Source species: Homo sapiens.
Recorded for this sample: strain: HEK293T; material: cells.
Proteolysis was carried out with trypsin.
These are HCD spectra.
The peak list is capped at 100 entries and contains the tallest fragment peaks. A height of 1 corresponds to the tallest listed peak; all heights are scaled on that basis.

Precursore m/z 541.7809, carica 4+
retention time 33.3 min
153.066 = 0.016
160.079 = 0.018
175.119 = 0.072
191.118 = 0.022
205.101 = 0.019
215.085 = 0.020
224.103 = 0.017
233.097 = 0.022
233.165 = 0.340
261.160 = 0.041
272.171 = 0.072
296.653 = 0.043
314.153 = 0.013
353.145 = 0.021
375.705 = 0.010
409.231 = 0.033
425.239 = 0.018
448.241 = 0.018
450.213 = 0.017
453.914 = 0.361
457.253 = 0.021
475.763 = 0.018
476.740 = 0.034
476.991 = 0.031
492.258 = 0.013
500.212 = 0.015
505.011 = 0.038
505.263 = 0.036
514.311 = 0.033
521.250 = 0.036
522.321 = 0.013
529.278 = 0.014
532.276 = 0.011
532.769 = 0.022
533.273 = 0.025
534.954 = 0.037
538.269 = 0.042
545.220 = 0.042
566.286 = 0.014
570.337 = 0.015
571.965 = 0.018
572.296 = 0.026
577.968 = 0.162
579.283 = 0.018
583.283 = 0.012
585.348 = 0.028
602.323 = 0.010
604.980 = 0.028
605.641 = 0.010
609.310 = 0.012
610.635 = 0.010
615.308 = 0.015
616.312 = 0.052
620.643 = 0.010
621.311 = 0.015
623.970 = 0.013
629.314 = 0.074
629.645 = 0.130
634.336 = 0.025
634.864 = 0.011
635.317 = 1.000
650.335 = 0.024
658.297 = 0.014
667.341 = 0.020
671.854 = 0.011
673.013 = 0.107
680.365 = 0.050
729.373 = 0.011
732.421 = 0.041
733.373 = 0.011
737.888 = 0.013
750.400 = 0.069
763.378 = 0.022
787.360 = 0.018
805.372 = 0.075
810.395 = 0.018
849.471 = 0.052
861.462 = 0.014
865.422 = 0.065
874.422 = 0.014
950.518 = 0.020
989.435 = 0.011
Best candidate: FIGDEKDKRPGSLETC[Carbamidomethyl]RR
Confidence: high
Alternative assignments: -
Modifications: carbamidomethylation on C16
Formula: C90H150N30O30S
Precursor error: +4.2 ppm
Share of listed intensity explained: 63%
Species: Homo sapiens
Precursor neutral mass: 2163.094 Da
Explained peaks:
mz,ion
175.12,y1
233.17,a2
261.16,b2
296.65,y4(2+)
453.91,y11(3+)
476.74,y16(4+)
476.99,y16(4+) 13C
492.26,y12(3+)
505.01,y17(4+)
505.26,y17(4+) 13C
534.95,y13(3+)
538.27,y9(2+)
577.97,y14(3+)
635.32,y16(3+)
671.85,y11-NH3(2+)
673.01,y17(3+)
680.37,y11(2+)
729.37,y12-NH3(2+)
737.89,y12(2+)
787.36,b7-H2O
805.37,b7